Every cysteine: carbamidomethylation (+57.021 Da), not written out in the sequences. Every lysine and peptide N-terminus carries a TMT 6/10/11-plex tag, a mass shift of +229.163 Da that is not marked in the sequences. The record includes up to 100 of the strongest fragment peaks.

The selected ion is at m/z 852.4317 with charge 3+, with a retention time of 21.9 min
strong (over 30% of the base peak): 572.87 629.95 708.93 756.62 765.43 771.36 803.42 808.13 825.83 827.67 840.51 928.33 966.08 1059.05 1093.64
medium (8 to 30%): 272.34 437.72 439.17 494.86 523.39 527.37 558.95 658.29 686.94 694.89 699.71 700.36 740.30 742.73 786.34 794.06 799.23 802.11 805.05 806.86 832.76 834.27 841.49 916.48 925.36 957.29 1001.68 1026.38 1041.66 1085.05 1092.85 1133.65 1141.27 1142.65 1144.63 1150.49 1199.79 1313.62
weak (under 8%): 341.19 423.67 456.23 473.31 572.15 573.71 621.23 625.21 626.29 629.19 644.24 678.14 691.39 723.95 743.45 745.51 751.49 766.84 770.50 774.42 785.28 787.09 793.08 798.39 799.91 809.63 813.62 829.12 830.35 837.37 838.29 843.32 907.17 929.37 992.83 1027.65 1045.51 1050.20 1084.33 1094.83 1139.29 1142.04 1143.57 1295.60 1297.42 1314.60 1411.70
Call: KGTENGVNGTLTSNVADS[Phospho]PR
Estimated probability: 0.99
Mods: phosphorylation on S18
Elemental formula: C97[13C]8H178N29[15N]2O40P
Precursor mass error: -2.4 ppm
Bond coverage: 16 of 19
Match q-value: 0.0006
Protein's organism: Homo sapiens
Measured neutral mass: 2554.273 Da
Residues the ladder does not order: K1-T3, P19-R20
Annotated peaks:
mz,ion
272.34,y2
341.19,y3-H3PO4
437.72,b4 2+
439.17,y3
456.23,y4-H3PO4
494.86,b5 2+
523.39,b6 2+
527.37,y5-H3PO4
572.87,b7 2+
625.21,y5
629.95,b8 2+
658.29,b9 2+
708.93,b10 2+
740.30,y7-H3PO4
745.51,b3
765.43,b11 2+
838.29,y7
916.48,b14 2+
925.36,y8
928.33,y9-H3PO4
929.37,y9-H3PO4 iso1
957.29,b15-H2O 2+
966.08,b15 2+
1001.68,b16 2+
1026.38,y9
1027.65,b6-H2O
1045.51,b6
1059.05,b17 2+
1093.64,b18-H3PO4 2+
1133.65,b18-H2O 2+
1142.65,b18 2+ or y11-H3PO4
1144.63,b7
1313.62,y13-H3PO4
1314.60,y13-H3PO4 iso1
1411.70,y13

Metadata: Sample source (organism): Homo sapiens. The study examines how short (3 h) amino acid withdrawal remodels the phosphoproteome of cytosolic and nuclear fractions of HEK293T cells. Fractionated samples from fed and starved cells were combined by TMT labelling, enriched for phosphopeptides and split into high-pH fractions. The peptides result from digestion with trypsin. Fragmentation by CID; spectra measured on Orbitrap Fusion Lumos. Fragment masses are of low resolution, good to about 0.5 m/z.